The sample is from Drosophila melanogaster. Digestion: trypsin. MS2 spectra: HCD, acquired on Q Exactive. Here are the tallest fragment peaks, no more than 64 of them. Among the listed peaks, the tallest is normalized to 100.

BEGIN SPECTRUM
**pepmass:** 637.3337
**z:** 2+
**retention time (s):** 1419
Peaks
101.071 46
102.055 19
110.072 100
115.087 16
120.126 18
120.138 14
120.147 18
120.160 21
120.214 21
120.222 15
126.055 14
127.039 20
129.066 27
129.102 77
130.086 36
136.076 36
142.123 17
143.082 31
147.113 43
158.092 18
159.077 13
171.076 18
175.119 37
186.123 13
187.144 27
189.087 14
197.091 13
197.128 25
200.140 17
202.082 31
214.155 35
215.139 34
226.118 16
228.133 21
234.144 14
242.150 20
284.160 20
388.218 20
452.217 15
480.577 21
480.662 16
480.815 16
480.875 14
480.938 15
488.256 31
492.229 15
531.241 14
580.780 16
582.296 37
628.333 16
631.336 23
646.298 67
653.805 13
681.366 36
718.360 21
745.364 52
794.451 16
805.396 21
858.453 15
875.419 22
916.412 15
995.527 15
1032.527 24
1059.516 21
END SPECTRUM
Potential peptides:
1. ITSNLVGHM(ox)ASK (confidence 0.99)
PTMs: oxidation on M9
Chemical formula: C53H92N16O18S
Error: +2.5 ppm
Share of listed intensity explained: 43%
Bonds covered: 7 of 11
What each peak is:
mz,ion
110.07,H immonium
129.10,y1-H2O
130.09,y1-NH3
147.11,y1
187.14,a2
197.13,b2-H2O
215.14,b2
234.14,y2
284.16,b3-H2O
388.22,y4-CH4SO
452.22,y4
582.30,y6-CH4SO
628.33,precursor-H2O++
646.30,y6
681.37,y7-CH4SO
745.36,y7
794.45,y8-CH4SO
858.45,y8
995.53,y10-CH4SO
1059.52,y10